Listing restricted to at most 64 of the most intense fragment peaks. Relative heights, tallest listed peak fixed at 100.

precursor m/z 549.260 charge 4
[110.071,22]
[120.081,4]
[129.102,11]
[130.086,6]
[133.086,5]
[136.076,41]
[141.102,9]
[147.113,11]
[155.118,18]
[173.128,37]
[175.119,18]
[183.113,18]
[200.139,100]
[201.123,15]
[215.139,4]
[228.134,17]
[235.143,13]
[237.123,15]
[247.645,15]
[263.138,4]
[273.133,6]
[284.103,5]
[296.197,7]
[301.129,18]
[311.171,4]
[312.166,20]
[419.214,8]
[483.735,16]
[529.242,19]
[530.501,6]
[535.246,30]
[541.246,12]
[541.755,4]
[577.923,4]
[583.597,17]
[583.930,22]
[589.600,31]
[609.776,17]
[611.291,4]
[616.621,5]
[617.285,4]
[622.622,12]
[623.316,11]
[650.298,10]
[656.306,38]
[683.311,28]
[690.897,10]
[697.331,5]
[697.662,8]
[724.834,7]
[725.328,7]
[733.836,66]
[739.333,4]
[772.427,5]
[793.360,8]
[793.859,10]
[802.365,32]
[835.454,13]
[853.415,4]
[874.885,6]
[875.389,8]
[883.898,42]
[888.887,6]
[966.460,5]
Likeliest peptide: NITVYHTFHDEVDEYRR
Certainty: 90%
Mods: none
Elemental formula: C97H140N28O31
Monoisotopic mass: 2193.0239 Da
Matched intensity: 75%
Bond coverage: 13 of 16
Measured neutral mass: 2193.011 Da
Residues the ladder does not order: N1-I2, V12-D13, Y15-R16
Fragment matches: [(200.14, "a_2"), (733.84, "y_11++"), (883.90, "y_13++"), (136.08, "imm(Y)"), (656.31, "y_15+++"), (173.13, "internal TV-CO"), (802.37, "y_12++"), (589.60, "y_13+++"), (535.25, "y_12+++"), (683.31, "y_10++"), (110.07, "imm(H)"), (312.17, "y_4++"), (301.13, "internal YH"), (183.11, "internal TV-H2O"), (175.12, "y_1"), (228.13, "b_2"), (609.78, "y_9++"), (483.74, "y_7++"), (201.12, "internal TV"), (247.65, "y_3++"), (235.14, "internal VY-CO"), (541.25, "y_8++"), (622.62, "y_14+++"), (793.86, "y_12-NH3++"), (419.21, "y_6++"), (793.36, "y_12-H2O++"), (875.39, "y_13-NH3++"), (725.33, "y_11-NH3++"), (724.83, "y_11-H2O++"), (273.13, "internal YH-CO"), (874.89, "y_13-H2O++"), (966.46, "y_7"), (120.08, "imm(F)"), (263.14, "internal VY"), (311.17, "b_3-H2O"), (215.14, "internal IT")]

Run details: The biological material was derived from Homo sapiens. Fragmentation used: HCD.